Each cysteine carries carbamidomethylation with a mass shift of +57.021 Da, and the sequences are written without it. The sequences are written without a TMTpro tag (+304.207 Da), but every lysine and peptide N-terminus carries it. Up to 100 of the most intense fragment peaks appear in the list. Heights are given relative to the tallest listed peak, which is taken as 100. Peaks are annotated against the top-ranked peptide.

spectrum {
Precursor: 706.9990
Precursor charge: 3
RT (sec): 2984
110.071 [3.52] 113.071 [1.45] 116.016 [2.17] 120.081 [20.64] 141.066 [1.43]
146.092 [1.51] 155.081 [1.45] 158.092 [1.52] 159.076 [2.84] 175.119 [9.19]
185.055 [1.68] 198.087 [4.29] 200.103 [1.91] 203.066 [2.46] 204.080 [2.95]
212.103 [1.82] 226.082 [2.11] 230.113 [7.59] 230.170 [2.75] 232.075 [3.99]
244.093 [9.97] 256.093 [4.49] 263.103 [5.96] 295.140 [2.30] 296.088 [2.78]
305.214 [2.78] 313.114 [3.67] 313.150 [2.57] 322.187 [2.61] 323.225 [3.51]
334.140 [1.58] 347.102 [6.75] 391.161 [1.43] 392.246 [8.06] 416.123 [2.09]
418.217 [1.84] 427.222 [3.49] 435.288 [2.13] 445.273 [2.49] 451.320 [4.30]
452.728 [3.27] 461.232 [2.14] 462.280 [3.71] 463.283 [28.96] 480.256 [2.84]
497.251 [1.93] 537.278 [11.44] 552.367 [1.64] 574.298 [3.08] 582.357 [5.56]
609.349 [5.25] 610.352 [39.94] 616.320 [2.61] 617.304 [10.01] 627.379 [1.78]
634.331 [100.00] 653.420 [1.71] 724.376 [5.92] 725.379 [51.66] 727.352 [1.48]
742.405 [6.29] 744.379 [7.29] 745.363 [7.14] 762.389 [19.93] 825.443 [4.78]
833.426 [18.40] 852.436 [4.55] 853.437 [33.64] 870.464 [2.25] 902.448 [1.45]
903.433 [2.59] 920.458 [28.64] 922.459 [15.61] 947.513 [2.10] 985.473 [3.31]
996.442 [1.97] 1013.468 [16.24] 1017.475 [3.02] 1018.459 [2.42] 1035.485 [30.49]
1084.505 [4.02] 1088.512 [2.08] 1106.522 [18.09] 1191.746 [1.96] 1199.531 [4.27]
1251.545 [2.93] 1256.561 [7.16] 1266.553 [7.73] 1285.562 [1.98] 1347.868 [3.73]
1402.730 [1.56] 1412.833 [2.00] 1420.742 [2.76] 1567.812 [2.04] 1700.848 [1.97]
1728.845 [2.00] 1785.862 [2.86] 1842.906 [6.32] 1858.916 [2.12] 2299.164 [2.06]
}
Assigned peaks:
| m/z | ion |
|---|---|
| 120.081 | immonium F |
| 141.066 | internal SA-H2O |
| 155.081 | internal PG |
| 158.092 | y1-NH3 |
| 159.076 | internal SA |
| 175.119 | y1 |
| 185.055 | internal DS-H2O |
| 200.103 | internal AQ |
| 203.066 | internal DS |
| 204.080 | internal CA-CO |
| 212.103 | internal PGG |
| 232.075 | internal CA |
| 244.093 | internal DQ |
| 263.103 | internal FD |
| 305.214 | intact tag |
| 313.150 | internal PGGT |
| 322.187 | y2 |
| 334.140 | internal AFD |
| 347.102 | internal CAD |
| 391.161 | internal FDQ |
| 392.246 | b1 |
| 435.288 | a2 |
| 445.273 | b2-H2O |
| 463.283 | b2 |
| 480.256 | y4 |
| 537.278 | y5 |
| 582.357 | a3 |
| 610.352 | b3 |
| 616.320 | y6-H2O |
| 617.304 | y6-NH3 |
| 634.331 | y6 |
| 725.379 | b4 |
| 744.379 | y7-H2O |
| 745.363 | y7-NH3 |
| 762.389 | y7 |
| 825.443 | a5 |
| 833.426 | y8 |
| 853.437 | b5 |
| 902.448 | y9-H2O |
| 903.433 | y9-NH3 |
| 920.458 | y9 |
| 985.473 | a6 |
| 996.442 | b6-NH3 |
| 1013.468 | b6 |
| 1017.475 | y10-H2O |
| 1018.459 | y10-NH3 |
| 1035.485 | y10 |
| 1084.505 | b7 |
| 1088.512 | y11-H2O |
| 1106.522 | y11 |
| 1199.531 | b8 |
| 1266.553 | y12 |
Possible peptides:
1. SAFDQCADSAQPGGTFR (0.99)
Elemental formula: C83[13C]7H136N24[15N]2O31S; Precursor mass error: -0.4 ppm; Matched intensity: 78%; Cleavages seen: 15 of 16; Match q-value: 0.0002; Organism: Rattus norvegicus; Residues the ladder does not order: G14-T15

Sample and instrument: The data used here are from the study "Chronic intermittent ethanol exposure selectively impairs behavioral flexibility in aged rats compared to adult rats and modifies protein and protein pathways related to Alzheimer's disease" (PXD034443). The sample originates from Rattus norvegicus. Enzymatic digestion was performed using trypsin. Which instrument? Q Exactive HF.